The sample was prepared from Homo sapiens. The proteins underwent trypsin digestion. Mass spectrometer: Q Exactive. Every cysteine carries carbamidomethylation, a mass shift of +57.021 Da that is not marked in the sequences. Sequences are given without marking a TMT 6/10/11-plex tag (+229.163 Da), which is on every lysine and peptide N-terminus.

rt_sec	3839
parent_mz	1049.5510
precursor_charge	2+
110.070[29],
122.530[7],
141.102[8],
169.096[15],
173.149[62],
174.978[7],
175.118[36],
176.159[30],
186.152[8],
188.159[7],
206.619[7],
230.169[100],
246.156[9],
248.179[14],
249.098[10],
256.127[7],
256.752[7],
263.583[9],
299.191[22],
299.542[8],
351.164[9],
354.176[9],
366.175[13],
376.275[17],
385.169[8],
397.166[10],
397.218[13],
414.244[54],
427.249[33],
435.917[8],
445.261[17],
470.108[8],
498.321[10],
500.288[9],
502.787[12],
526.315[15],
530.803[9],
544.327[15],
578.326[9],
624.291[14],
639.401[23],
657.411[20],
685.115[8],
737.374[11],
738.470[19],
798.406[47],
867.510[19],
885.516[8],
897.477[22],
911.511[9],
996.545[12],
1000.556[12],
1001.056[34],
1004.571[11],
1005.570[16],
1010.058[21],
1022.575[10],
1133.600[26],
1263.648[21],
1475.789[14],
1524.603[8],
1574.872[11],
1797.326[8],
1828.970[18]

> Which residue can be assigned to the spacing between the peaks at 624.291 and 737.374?
Between the peaks lies a gap of 113.083, matching leucine or isoleucine (L/I), for which the residue mass is 113.084.

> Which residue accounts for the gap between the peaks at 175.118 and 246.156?
A gap of 71.038 fits alanine (A), residue mass 71.037.

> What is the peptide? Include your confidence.
S(+79.97)QVLVEHVVPASEPAAR, probability 0.99

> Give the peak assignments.
175.12: y1, 246.16: y2, 414.24: y4, 798.41: y8, 897.48: y9, 996.55: y10, 1133.60: y11, 397.17: b1, 624.29: b3, 737.37: b4, 397.22: y4-NH3, 427.25: b2-H3PO4, 526.32: b3-H3PO4, 639.40: b4-H3PO4, 738.47: b5-H3PO4, 867.51: b6-H3PO4, 1004.57: b7-H3PO4, 1000.56: p-H3PO4^2, 256.13: int. PAS, 366.18: int. VEH, 385.17: int. PASE, 110.07: Imm-H, 230.17: intact tag

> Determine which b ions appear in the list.
b1, b3 and b4.